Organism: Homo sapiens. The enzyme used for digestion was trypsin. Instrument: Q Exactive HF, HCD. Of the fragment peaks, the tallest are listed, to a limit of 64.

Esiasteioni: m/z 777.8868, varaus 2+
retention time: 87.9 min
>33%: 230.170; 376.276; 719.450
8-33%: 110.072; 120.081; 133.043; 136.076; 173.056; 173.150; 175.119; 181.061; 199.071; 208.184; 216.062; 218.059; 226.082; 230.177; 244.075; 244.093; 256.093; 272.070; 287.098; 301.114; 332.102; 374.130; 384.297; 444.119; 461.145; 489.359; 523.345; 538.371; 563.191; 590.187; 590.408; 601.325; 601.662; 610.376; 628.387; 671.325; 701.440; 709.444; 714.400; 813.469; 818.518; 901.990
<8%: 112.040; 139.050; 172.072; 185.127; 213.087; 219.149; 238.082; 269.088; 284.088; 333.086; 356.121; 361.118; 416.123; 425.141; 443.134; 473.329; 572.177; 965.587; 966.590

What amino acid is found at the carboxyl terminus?
It is lysine (K).

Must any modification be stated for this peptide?
Yes - acetylation on the N-terminus, carbamidomethylation on C2 and a TMT 6/10/11-plex tag on K11.

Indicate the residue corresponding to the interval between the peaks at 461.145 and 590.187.
The observed gap, 129.042, agrees with the residue mass of glutamate (E), 129.043.

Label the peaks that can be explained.
  376.28 y1+ +K[TMT6plex]
  489.36 y2+ +L
  590.41 y3+ +T
  719.45 y4+ +E
  818.52 y5+ +V
  965.59 y6+ +F
  461.15 b4+
  590.19 b5+ +E
  701.44 y4-H2O+
  272.07 b2-H2O+
  443.13 b4-H2O+
  444.12 b4-NH3+
  572.18 b5-H2O+
  301.11 internal GNE
  332.10 internal C[Carbamidomethyl]GN
  120.08 imm F
  133.04 imm C(cam)
  230.17 cleaved tag
  966.59 y6+ 13C

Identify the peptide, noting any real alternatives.
1. [Acetyl]-SC[Carbamidomethyl]GNEFVETLK[TMT6plex]: very high, 99%